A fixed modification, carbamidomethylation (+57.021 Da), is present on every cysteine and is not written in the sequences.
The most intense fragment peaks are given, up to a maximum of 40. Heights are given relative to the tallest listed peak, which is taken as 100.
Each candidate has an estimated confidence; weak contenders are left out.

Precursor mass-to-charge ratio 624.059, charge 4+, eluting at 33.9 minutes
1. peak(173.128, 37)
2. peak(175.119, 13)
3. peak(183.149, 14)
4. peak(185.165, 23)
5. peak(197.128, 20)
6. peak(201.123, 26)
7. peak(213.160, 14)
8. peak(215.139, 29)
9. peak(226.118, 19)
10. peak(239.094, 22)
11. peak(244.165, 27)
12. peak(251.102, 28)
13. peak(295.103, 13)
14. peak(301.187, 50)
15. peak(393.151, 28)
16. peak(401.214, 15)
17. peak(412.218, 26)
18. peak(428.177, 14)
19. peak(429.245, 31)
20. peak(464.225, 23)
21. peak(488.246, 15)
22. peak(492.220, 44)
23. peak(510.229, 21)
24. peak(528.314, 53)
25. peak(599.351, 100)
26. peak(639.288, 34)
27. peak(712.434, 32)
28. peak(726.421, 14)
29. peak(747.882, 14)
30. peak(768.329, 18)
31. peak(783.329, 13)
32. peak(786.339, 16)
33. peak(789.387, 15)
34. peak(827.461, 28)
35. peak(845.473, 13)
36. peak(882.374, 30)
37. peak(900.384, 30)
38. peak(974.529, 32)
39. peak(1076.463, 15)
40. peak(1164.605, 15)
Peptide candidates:
1) EGSHVFENVSDKW[+3.9949]FDIAVQGPK (90%)
Elemental formula: C112H165N29O36
Calculated mass: 2492.1972 Da
Backbone bonds with an ion: 13 of 21
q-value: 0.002
Protein: Aminomethyltransferase (gcvT, B5Y9D5)
Neutral mass: 2492.207 Da
Peak labels: y6 (599.351); y5 (528.314); y3 (301.187); b5-18 (492.220); b6-18 (639.288); y9 (974.529); y7 (712.434); y4 (429.245); b8 (900.384); b8-18 (882.374); b4-18 (393.151); y8 (827.461); y2 (244.165); y4-17 (412.218); b5 (510.229); b7-18 (768.329); b7 (786.339); y10 (1164.605); y13(2+) (747.882)

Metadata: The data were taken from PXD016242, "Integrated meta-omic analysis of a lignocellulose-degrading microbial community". The sample: organism: SEM1b microbial consortium (Ruminiclostridium thermocellum, Coprothermobacter proteolyticus, Methanothermobacter thermautotrophicus and others); material: cells from culture; medium: spruce cellulose medium; time: 13 h. The protein sample was treated with trypsin for digestion. The instrument in this experiment was Q Exactive; ions were fragmented by HCD.